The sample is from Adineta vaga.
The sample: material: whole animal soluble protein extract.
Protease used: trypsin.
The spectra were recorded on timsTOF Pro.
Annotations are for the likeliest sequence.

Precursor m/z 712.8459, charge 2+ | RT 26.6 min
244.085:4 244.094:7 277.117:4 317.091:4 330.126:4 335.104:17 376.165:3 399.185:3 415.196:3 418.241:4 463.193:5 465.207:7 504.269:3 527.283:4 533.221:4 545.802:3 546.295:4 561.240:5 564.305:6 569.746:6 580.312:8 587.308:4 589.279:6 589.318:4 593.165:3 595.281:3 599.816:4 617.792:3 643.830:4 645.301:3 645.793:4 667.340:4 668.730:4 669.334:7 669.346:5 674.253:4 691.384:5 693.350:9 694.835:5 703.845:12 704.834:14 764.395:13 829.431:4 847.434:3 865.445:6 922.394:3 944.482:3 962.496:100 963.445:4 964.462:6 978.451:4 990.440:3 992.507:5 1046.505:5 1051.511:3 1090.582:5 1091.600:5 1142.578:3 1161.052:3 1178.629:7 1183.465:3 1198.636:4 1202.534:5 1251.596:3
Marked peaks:
mz,ion
277.117,internal-EF
317.091,b3-H2O
335.104,b3
376.165,internal-C[+57.0215]SK
399.185,internal-PTAE
418.241,y3-NH3
463.193,b4
545.802,y9++
546.295,y4-H2O
564.305,y4
580.312,y10-H2O++
589.318,y10++
669.334,y11++
693.350,y5
703.845,prec-H2O++
764.395,y6
847.434,y7-H2O
865.445,y7
944.482,y8-H2O
962.496,y8
1090.582,y9
Potential peptides: {"SC[+57.0215]SKPTAEEFLR": "high"}
Modifications: carbamidomethylation on C2
Theoretical neutral mass: 1423.6766 Da
Cleavages seen: 8 of 11
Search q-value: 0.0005